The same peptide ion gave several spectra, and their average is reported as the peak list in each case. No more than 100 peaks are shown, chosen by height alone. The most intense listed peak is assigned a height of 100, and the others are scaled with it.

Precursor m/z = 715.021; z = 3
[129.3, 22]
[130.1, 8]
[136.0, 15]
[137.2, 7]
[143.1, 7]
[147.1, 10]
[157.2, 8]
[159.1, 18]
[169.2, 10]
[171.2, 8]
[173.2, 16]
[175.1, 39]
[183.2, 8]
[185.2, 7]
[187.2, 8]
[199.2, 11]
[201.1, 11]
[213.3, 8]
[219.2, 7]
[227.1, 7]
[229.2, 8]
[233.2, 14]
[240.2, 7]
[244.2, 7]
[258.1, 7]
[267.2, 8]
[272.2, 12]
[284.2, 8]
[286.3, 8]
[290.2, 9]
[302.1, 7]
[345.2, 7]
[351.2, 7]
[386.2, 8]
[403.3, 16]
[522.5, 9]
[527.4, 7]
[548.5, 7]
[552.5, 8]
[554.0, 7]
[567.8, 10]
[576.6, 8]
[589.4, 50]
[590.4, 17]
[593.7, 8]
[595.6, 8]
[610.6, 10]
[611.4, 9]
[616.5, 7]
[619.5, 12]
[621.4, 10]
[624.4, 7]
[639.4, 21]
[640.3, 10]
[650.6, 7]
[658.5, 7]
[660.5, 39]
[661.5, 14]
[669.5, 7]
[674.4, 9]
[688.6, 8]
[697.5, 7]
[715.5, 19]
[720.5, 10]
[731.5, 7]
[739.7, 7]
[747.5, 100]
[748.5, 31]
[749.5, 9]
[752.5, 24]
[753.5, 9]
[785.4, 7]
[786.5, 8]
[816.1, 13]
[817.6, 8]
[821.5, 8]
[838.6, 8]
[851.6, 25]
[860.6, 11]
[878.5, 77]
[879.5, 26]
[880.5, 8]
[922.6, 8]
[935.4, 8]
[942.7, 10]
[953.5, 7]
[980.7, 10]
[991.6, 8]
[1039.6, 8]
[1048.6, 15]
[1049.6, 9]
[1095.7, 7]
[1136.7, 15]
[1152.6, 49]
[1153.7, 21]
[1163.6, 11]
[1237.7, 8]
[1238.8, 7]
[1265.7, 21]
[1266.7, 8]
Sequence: LSETHALVEDGLMSAWLDR 99%
Modifications: none; Matched intensity: 56%; Cleavages seen: 14 of 18
Fragment annotation: [(175.1, "y(1)"), (290.2, "y(2)"), (403.3, "y(3)"), (589.4, "y(4)"), (660.5, "y(5)"), (747.5, "y(6)"), (878.5, "y(7)"), (991.6, "y(8)"), (1048.6, "y(9)"), (1163.6, "y(10)"), (201.1, "b(2)"), (639.4, "b(6)"), (752.5, "b(7)"), (851.6, "b(8)"), (980.7, "b(9)"), (1095.7, "b(10)"), (548.5, "b(10) 2+"), (1152.6, "b(11)"), (1265.7, "b(12)"), (183.2, "b(2)-H2O"), (621.4, "b(6)-H2O"), (567.8, "b(11)-H2O 2+"), (624.4, "b(12)-H2O 2+"), (173.2, "a(2)"), (159.1, "immonium W"), (590.4, "y(4) isotope"), (640.3, "b(6) isotope"), (661.5, "y(5) isotope"), (748.5, "y(6) isotope"), (753.5, "b(7) isotope"), (879.5, "y(7) isotope"), (1049.6, "y(9) isotope"), (1153.7, "b(11) isotope"), (1266.7, "b(12) isotope")]

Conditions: Origin (species): Zea mays. Fragmentation technique: HCD. MS2 resolution: low (0.5 m/z tolerance).